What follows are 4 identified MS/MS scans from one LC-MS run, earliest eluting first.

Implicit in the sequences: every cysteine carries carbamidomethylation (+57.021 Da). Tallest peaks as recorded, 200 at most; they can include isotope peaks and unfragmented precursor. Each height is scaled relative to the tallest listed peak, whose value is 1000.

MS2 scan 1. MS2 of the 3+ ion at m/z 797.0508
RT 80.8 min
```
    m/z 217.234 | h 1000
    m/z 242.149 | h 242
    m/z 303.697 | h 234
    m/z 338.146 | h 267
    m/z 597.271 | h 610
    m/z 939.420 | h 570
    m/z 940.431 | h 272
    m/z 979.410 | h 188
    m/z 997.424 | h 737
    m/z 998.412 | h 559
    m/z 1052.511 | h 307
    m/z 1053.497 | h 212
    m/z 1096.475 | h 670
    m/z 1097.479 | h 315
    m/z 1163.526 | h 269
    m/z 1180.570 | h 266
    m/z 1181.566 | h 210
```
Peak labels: 242.149 = internal IQ, 338.146 = b3, 597.271 = y5, 939.420 = y8, 940.431 = y8 13C, 979.410 = b9-H2O, 997.424 = b9, 1052.511 = y9, 1053.497 = y19-NH3 2+, 1096.475 = b10, 1097.479 = b10 13C, 1163.526 = y10-NH3, 1180.570 = y10, 1181.566 = y10 13C
Top candidate: EHAISTQDDVIQIDNISMMTK
ID confidence: high
Lower-ranked matches: none

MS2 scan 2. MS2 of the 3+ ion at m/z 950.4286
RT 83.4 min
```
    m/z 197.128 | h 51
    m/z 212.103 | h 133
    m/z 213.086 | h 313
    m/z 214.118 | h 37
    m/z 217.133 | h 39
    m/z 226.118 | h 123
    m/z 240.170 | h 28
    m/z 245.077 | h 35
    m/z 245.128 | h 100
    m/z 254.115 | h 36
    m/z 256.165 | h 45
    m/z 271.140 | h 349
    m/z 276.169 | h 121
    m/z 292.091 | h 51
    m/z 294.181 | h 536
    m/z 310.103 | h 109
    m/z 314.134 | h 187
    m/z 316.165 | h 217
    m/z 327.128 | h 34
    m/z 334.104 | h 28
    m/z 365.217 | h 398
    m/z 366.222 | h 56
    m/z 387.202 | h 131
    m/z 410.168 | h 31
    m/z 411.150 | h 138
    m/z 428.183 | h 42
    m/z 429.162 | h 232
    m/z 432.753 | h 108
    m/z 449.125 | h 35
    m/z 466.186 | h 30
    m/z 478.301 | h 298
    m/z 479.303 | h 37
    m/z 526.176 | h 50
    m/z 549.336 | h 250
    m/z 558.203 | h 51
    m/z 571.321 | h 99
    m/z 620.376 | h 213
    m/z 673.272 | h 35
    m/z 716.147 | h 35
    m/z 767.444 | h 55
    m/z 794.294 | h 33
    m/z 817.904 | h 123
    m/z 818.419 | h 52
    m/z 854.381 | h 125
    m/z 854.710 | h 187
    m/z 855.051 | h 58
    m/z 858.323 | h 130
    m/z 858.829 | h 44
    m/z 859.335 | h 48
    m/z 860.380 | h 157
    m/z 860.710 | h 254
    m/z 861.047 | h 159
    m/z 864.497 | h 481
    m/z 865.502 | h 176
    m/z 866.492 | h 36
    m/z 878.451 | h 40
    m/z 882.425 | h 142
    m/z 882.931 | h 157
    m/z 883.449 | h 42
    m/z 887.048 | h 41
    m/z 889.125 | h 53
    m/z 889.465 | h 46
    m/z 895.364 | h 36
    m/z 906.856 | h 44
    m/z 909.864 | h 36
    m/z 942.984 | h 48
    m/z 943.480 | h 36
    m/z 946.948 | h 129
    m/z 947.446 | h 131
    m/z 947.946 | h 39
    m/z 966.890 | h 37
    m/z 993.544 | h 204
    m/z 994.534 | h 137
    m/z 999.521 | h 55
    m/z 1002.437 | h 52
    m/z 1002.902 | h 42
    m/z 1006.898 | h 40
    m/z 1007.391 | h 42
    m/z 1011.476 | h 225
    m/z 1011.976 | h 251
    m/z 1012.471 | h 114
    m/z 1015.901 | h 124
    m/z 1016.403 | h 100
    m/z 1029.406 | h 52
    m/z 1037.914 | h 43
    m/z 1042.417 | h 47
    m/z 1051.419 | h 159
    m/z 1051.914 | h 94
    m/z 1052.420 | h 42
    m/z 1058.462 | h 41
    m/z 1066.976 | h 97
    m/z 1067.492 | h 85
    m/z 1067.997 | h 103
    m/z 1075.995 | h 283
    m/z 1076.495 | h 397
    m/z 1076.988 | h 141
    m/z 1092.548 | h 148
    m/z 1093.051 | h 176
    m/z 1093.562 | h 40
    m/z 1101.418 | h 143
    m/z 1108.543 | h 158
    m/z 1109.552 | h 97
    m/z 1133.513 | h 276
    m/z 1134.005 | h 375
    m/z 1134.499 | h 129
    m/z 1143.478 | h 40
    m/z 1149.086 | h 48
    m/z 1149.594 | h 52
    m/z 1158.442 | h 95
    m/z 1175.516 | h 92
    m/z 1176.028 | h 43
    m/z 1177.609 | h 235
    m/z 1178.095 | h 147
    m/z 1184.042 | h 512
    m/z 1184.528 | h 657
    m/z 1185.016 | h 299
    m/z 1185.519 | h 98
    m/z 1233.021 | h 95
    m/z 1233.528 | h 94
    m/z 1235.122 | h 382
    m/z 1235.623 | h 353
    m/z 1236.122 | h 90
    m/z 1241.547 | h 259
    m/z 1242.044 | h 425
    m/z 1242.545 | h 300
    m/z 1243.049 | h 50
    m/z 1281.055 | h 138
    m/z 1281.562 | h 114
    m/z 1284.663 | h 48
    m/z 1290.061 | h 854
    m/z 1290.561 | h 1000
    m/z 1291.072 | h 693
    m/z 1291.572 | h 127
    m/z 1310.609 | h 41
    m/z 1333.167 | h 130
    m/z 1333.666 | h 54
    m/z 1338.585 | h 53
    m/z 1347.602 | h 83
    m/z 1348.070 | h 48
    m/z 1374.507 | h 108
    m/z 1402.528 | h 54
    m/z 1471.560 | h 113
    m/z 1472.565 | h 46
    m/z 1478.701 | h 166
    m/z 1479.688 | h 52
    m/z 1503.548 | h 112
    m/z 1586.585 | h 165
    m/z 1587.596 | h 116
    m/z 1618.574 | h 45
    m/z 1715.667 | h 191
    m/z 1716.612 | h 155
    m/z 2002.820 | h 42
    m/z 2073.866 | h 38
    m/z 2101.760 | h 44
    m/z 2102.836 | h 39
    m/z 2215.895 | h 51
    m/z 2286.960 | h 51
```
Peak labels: 212.103 = internal NP, 213.086 = internal PD, 214.118 = internal VN, 217.133 = internal PF-CO, 245.077 = internal DE, 245.128 = internal PF, 254.115 = b3-NH3, 256.165 = internal AAL, 271.140 = b3, 276.169 = y2-H2O, 294.181 = y2, 314.134 = internal PDT, 316.165 = internal PFA, 327.128 = internal NPD, 365.217 = y3, 366.222 = y3 13C, 387.202 = internal PFAA, 429.162 = internal PDTD, 432.753 = y8 2+, 466.186 = b5-NH3, 478.301 = y4, 479.303 = y4 13C, 549.336 = y5, 558.203 = internal PDTDE, 571.321 = internal PFAALA, 620.376 = y6, 767.444 = y7, 817.904 = y15 2+, 860.380 = y23 3+, 860.710 = y23 3+ 13C, 861.047 = y23 3+ 13C2, 864.497 = y8, 865.502 = y8 13C, 882.425 = y16 2+, 882.931 = y16 2+ 13C, 946.948 = y17 2+, 947.446 = y17 2+ 13C, 947.946 = y17 2+ 13C2, 993.544 = y9, 1011.476 = y18 2+, 1011.976 = y18 2+ 13C, 1012.471 = y18 2+ 13C2, 1066.976 = y19-H2O 2+, 1067.492 = y19-NH3 2+, 1067.997 = y19-NH3 2+ 13C, 1075.995 = y19 2+, 1076.495 = y19 2+ 13C, 1076.988 = y19 2+ 13C2, 1133.513 = y20 2+, 1134.005 = y20 2+ 13C, 1134.499 = y20 2+ 13C2, 1175.516 = y21-NH3 2+, 1184.042 = y21 2+, 1233.021 = y22-NH3 2+, 1233.528 = y22-NH3 2+ 13C, 1241.547 = y22 2+, 1242.044 = y22 2+ 13C, 1242.545 = y22 2+ 13C2, 1243.049 = y22 2+ 13C3, 1281.055 = y23-H2O 2+, 1281.562 = y23-H2O 2+ 13C, 1290.061 = y23 2+, 1290.561 = y23 2+ 13C, 1291.072 = y23 2+ 13C2, 1291.572 = y23 2+ 13C3, 1310.609 = y12, 1338.585 = y24-NH3 2+, 1478.701 = y14
Top candidate: GVNPDTDEEEERPASDDEPFAALAFK
ID confidence: very high
Lower-ranked matches: none

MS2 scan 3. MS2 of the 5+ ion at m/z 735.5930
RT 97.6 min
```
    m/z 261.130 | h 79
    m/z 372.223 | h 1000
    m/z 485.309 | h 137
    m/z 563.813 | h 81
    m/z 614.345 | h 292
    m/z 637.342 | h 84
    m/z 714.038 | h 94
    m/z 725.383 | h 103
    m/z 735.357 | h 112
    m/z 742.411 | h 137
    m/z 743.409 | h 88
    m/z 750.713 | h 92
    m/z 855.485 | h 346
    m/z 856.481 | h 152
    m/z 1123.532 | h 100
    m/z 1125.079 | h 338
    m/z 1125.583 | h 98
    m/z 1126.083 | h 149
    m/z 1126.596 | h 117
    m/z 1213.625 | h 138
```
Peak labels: 372.223 = y3, 485.309 = b4, 563.813 = b11 2+, 614.345 = y5, 637.342 = b12 2+, 725.383 = y6-NH3, 742.411 = y6, 743.409 = y6 13C, 855.485 = y7, 1125.079 = b21 2+, 1125.583 = b21 2+ 13C, 1126.083 = b21 2+ 13C2, 1213.625 = y11
Top candidate: IKKDPSTAADVFSLPHDQLGQLVDSGVIQEIPQK
ID confidence: high
Lower-ranked matches: none

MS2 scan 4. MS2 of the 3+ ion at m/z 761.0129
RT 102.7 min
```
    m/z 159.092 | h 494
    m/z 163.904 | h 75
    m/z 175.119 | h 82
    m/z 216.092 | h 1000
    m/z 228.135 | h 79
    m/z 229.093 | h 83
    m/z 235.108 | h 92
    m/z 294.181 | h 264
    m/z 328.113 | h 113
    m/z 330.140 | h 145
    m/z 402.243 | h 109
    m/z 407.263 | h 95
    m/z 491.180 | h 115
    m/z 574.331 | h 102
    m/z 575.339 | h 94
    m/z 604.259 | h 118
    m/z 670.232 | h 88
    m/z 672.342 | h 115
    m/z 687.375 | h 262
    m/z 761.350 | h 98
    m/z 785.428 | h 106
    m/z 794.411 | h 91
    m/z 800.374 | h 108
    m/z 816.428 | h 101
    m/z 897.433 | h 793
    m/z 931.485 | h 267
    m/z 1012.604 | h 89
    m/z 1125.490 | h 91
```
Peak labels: 159.092 = imm. W, 294.181 = y2, 328.113 = internal PDD, 330.140 = b3, 407.263 = y3, 604.259 = internal PDDYL, 800.374 = y6, 897.433 = y7
Top candidate: TNNLSYWYNNNPDDYLFK
ID confidence: high
Lower-ranked matches: none

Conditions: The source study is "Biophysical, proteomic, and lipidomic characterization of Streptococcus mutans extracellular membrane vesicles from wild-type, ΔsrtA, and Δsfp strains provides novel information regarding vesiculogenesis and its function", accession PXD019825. Material from Streptococcus mutans serotype C was analysed. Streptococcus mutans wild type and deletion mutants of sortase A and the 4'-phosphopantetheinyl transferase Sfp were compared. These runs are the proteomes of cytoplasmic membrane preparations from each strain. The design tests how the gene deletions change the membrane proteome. The sample: material: cytoplasmic membrane; medium: Terleckyj defined medium; genotype: sfp deletion. Proteins were digested with trypsin. Acquisition instrument: Q Exactive HF.